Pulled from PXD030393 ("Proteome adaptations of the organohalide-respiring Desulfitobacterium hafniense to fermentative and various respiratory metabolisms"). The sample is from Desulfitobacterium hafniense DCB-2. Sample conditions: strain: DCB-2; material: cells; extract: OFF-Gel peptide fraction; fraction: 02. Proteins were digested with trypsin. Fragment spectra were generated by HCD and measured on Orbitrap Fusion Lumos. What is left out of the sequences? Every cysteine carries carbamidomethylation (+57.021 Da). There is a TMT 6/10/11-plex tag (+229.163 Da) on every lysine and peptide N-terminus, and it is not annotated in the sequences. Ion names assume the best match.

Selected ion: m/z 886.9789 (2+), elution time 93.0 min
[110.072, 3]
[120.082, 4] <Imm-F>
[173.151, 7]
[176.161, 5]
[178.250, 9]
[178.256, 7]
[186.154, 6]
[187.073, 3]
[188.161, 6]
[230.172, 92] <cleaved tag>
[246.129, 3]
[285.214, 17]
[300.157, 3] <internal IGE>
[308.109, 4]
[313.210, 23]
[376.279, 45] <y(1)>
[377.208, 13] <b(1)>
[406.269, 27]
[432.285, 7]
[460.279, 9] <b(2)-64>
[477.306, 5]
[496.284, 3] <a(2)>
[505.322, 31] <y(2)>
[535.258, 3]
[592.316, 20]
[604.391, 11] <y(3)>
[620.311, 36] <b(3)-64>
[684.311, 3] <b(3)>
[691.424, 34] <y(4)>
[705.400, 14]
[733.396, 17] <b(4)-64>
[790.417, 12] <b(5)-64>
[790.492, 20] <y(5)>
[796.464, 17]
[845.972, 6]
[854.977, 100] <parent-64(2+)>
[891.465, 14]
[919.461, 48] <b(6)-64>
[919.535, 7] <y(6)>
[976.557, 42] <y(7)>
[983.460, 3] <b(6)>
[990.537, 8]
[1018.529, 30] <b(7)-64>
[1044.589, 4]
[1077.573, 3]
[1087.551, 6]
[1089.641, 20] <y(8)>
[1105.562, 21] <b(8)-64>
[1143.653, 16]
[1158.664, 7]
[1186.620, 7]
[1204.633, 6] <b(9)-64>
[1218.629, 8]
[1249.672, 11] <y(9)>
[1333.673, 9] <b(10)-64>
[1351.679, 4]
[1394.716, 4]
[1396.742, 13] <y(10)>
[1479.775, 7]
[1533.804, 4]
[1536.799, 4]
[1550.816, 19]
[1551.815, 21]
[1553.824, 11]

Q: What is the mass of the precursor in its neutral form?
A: In daltons, 1771.943, from (m/z − 1.00728) × 2.

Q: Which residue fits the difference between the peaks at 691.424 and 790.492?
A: The residue mass of valine (V) is 99.068, which matches the gap of 99.068.

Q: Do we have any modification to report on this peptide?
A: Modified: yes (oxidation on M1).

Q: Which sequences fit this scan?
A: {"M[Oxidation]FCIGEVSVEK": "firm"}

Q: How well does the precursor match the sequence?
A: Taking 886.9700 as the calculated m/z, the error equals +10.0 ppm.